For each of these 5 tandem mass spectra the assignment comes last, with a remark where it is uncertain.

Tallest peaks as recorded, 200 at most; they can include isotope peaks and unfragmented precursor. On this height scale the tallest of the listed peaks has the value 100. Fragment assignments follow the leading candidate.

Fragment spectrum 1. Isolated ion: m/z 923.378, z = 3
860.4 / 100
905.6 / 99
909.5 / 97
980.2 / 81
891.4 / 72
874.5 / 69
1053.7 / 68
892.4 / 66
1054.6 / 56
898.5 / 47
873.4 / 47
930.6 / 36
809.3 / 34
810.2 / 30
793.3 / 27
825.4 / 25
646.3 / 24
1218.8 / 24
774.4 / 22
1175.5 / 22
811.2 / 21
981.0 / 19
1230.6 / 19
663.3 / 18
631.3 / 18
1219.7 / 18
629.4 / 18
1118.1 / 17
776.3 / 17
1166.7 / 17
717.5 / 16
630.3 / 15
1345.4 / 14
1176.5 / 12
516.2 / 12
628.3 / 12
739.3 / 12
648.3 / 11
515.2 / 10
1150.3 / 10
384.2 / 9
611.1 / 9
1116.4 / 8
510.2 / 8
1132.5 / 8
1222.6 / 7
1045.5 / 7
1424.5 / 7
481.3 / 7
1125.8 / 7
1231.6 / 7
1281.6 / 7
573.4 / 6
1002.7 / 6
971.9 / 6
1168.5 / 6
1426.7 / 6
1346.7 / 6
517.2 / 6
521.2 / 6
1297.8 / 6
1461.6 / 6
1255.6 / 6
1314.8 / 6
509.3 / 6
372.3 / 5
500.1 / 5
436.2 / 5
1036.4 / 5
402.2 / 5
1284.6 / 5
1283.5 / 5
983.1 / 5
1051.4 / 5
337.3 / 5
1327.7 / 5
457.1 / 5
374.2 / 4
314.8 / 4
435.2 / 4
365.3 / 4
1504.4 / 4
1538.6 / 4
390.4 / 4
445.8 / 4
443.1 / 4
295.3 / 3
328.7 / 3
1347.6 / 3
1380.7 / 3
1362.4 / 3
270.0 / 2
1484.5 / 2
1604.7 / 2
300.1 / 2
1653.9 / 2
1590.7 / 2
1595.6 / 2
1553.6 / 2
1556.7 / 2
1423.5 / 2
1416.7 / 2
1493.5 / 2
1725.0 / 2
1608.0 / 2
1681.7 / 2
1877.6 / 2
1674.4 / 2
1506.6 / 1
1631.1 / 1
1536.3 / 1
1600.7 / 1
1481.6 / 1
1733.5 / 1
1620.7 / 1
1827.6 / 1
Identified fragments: 402.2 b(5)-H2O, 436.2 y(3), 516.2 b(6)-H2O, 573.4 y(4), 663.3 b(7), 774.4 y(13)++, 793.3 b(8)-NH3, 891.4 b(9)-H2O, 909.5 b(9), 930.6 y(16)++, 980.2 y(17)++, 1053.7 y(18)++, 1116.4 y(9), 1118.1 y(19)++, 1218.8 y(21)++, 1230.6 y(10), 1231.6 y(10) 13C, 1327.7 y(11)-H2O, 1345.4 y(11), 1538.6 b(15)
Proposed peptides: {"SSSASNEFVPNTSDN(deam)NNNSNNHNM(ox)R": "possible", "SSSASNEFVPNTSDNN(deam)NNSNNHNM(ox)R": "unlikely", "SSSASNEFVPN(deam)TSDNNNNSNNHNM(ox)R": "unlikely"}
The doubt is over which residue is modified.
Source protein: SWI/SNF chromatin-remodeling complex subunit SWI1 (SWI1, P09547)
Protein's organism: Saccharomyces cerevisiae
Precursor neutral mass: 2767.112 Da

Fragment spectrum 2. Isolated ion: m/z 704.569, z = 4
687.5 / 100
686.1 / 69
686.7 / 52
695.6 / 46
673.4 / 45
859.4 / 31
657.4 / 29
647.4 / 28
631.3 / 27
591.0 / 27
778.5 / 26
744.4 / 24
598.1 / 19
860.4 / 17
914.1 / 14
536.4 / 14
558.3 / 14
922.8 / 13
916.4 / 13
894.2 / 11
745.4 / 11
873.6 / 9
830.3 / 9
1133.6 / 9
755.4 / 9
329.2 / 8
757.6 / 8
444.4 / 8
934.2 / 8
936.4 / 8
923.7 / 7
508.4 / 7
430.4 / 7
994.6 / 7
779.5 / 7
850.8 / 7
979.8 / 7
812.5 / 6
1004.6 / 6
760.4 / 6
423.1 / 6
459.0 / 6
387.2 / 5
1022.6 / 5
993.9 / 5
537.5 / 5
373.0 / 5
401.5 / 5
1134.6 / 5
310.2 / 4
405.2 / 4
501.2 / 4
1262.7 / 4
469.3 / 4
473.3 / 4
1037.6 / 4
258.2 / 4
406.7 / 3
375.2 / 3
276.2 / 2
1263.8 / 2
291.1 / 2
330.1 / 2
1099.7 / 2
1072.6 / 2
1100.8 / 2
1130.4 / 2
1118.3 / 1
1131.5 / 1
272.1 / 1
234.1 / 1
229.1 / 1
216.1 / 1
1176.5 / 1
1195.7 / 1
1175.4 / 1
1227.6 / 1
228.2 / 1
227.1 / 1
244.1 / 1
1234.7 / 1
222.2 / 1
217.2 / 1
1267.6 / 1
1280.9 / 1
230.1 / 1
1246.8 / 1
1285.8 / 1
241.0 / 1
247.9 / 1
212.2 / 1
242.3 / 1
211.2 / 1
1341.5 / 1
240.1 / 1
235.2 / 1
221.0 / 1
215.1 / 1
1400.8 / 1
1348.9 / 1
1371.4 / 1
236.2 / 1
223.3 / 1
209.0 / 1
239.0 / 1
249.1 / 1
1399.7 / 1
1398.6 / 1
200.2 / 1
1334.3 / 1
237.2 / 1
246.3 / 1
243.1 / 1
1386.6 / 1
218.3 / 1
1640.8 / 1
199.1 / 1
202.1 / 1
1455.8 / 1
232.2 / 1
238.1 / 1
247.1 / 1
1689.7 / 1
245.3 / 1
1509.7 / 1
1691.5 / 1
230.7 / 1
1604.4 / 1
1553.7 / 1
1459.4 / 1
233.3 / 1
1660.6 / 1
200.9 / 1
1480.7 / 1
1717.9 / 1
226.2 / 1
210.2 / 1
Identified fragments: 329.2 y(3), 373.0 y(7)++, 430.4 y(8)++, 444.4 y(4), 473.3 b(8)++, 558.3 y(5), 673.4 y(6), 744.4 y(7), 745.4 y(7) 13C, 757.6 y(14)++, 812.5 b(7)-H2O, 830.3 b(7), 859.4 y(8), 860.4 y(8) 13C, 922.8 b(17)++
Proposed peptides: {"EDKSE(cam)AIDGNGEIKGENIDADNDGPR": "unlikely", "E(cam)DKSEAIDGNGEIKGENIDADNDGPR": "unlikely", "ED(cam)KSEAIDGNGEIKGENIDADNDGPR": "unlikely", "EDK(cam)SEAIDGNGEIKGENIDADNDGPR": "unlikely"}
The doubt is over which residue is modified.
Precursor neutral mass: 2814.247 Da

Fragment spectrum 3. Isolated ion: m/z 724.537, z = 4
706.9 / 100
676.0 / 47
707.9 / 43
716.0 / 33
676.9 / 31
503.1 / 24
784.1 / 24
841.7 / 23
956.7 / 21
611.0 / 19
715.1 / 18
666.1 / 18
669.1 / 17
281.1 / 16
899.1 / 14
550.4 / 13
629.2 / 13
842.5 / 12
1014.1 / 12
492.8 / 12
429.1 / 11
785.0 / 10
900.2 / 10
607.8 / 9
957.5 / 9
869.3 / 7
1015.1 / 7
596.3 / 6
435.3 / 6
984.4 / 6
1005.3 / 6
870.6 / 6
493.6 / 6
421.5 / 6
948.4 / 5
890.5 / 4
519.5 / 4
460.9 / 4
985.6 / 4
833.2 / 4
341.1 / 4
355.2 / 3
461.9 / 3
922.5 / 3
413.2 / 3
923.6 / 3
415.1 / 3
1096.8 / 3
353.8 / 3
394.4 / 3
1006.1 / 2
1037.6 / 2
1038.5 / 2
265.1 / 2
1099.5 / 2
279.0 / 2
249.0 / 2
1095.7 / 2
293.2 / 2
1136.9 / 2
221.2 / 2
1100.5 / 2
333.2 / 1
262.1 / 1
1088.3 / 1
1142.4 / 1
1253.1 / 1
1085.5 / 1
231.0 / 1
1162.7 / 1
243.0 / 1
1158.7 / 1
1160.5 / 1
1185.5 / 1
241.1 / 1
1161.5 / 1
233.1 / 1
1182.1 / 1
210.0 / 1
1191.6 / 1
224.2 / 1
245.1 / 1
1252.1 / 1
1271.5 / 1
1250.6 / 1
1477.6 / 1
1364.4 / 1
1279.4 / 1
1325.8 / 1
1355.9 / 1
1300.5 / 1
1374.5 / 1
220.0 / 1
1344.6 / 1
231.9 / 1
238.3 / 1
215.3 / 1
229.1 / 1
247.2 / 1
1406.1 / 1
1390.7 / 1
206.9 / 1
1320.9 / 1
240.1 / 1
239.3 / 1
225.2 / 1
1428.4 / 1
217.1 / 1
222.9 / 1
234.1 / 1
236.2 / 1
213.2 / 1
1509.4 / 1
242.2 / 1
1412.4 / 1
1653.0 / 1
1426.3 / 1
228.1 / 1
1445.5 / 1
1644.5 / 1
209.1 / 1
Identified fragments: 353.8 b(5)++, 435.3 b(6)++, 492.8 b(7)++, 503.1 b(4)-NH3, 519.5 y(8)++, 550.4 b(8)++, 596.3 y(5), 607.8 b(9)++, 669.1 y(11)++, 784.1 y(13)++, 841.7 y(14)++, 869.3 b(6), 899.1 y(15)++, 922.5 y(7), 956.7 y(16)++, 984.4 b(7), 1014.1 y(17)++, 1037.6 y(8), 1099.5 b(8), 1100.5 b(8) 13C
Proposed peptides: {"M(ox)KDEE(cam)YDDDDDNSNVDYYNVAHR": "unlikely", "M(ox)KDE(cam)EYDDDDDNSNVDYYNVAHR": "unlikely", "M(ox)K(cam)DEEYDDDDDNSNVDYYNVAHR": "unlikely", "M(ox)KD(cam)EEYDDDDDNSNVDYYNVAHR": "unlikely"}
The doubt is over which residue is modified.
Precursor neutral mass: 2894.119 Da

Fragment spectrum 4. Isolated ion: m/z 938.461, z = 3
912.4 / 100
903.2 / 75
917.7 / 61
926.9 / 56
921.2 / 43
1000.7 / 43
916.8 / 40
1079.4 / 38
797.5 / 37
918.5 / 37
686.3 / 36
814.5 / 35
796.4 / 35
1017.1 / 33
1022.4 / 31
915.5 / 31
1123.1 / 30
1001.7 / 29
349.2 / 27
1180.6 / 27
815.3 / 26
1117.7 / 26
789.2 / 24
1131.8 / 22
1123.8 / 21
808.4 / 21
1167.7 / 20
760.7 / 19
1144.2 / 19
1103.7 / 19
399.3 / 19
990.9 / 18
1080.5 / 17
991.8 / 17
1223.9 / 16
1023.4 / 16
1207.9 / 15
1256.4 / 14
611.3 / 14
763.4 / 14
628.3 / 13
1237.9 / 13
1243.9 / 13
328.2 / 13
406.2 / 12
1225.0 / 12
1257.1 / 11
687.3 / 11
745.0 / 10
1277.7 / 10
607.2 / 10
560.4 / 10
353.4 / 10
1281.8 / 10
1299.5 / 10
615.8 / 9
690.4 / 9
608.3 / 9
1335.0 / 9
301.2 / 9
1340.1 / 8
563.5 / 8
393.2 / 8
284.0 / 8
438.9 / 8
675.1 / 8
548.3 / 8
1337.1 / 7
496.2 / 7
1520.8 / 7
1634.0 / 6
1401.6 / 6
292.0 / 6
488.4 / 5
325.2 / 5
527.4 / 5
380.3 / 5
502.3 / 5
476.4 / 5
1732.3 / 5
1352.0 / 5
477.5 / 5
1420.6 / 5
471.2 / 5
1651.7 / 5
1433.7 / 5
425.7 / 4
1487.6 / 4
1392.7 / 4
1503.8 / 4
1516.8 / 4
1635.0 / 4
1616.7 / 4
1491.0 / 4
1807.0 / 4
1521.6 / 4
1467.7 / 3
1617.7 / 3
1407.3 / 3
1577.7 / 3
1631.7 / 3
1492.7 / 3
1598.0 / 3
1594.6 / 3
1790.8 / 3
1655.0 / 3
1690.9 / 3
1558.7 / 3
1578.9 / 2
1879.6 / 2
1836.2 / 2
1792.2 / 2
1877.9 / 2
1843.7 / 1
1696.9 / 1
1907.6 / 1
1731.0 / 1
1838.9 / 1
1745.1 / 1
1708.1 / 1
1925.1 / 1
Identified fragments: 328.2 b(3), 349.2 y(3), 399.3 b(4), 527.4 b(5), 563.5 y(5), 611.3 b(6)-NH3, 628.3 b(6), 796.4 b(8)-H2O, 797.5 b(8)-NH3, 808.4 b(15)-H2O++, 814.5 b(8), 915.5 b(9), 1000.7 y(17)++, 1079.4 y(9), 1080.5 y(9) 13C, 1144.2 y(20)++, 1167.7 b(21)-H2O++, 1180.6 y(10), 1207.9 y(21)++, 1243.9 y(22)++, 1277.7 b(12), 1503.8 b(14)-NH3, 1520.8 b(14), 1634.0 b(15), 1635.0 b(15) 13C
Proposed peptides: {"DVLAQTSVTTNFNEITNTDE(cam)TITTK": "possible", "DVLAQTSVTTNFNEITNTD(cam)ETITTK": "unlikely"}
The doubt is over which residue is modified.
Precursor neutral mass: 2812.361 Da

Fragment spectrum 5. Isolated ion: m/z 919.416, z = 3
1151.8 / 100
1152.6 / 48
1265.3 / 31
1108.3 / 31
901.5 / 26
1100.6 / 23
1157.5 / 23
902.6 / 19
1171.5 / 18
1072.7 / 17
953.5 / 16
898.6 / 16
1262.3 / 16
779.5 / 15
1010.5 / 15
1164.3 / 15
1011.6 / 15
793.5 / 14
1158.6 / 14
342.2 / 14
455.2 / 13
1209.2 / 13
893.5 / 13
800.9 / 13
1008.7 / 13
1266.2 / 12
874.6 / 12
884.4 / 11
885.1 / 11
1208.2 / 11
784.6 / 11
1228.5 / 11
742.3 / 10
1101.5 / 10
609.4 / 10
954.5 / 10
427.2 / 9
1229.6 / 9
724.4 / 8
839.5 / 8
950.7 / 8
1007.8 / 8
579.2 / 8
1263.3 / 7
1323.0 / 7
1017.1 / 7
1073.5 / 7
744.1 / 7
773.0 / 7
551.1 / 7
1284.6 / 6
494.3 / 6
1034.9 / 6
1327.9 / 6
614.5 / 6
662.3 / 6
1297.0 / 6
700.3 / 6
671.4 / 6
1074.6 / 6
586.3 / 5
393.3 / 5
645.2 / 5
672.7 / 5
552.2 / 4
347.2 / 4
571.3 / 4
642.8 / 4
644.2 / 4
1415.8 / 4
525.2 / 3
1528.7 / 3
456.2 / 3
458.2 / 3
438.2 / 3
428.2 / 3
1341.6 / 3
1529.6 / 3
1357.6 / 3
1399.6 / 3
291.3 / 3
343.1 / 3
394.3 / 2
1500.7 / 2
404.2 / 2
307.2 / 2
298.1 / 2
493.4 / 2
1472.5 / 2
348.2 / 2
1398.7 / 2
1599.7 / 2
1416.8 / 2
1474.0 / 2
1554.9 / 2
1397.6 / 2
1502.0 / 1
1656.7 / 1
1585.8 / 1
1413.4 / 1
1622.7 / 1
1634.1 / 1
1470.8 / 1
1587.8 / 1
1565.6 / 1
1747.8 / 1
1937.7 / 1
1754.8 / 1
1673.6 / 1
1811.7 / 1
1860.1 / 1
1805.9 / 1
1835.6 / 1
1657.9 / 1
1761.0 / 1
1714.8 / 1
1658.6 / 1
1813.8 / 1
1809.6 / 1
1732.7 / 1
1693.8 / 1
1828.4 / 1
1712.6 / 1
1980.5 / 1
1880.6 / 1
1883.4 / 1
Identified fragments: 342.2 b(3), 347.2 y(3), 427.2 a(4), 438.2 b(4)-NH3, 455.2 b(4), 456.2 b(4) 13C, 494.3 y(4), 525.2 b(5)-NH3, 586.3 y(10)++, 609.4 y(5), 642.8 y(11)++, 700.3 y(12)++, 724.4 y(6), 742.3 b(7), 784.6 b(14)-H2O++, 793.5 b(14)++, 839.5 y(7), 893.5 b(16)-H2O++, 950.7 y(16)++ or b(17)-H2O++, 953.5 y(8), 954.5 y(8) 13C, 1017.1 b(18)++, 1072.7 y(18)++, 1100.6 y(9), 1101.5 y(9) 13C, 1108.3 y(19)++, 1151.8 y(20)++, 1171.5 y(10), 1208.2 y(21)++, 1262.3 b(22)++, 1265.3 y(22)++, 1284.6 y(11), 1357.6 b(12), 1399.6 y(12), 1472.5 b(13), 1500.7 y(13), 1585.8 b(14)
Proposed peptides: {"INNISAEDRAD(cam)TDLAM(ox)NDDDFLSK": "unlikely", "INNISAED(cam)RADTDLAM(ox)NDDDFLSK": "unlikely"}
The doubt is over which residue is modified.
Precursor neutral mass: 2755.226 Da

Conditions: Species of origin: Saccharomyces cerevisiae. Proteolysis: trypsin. MS used: Orbitrap Fusion. Fragments were measured at unit resolution, so match them within 0.5 m/z.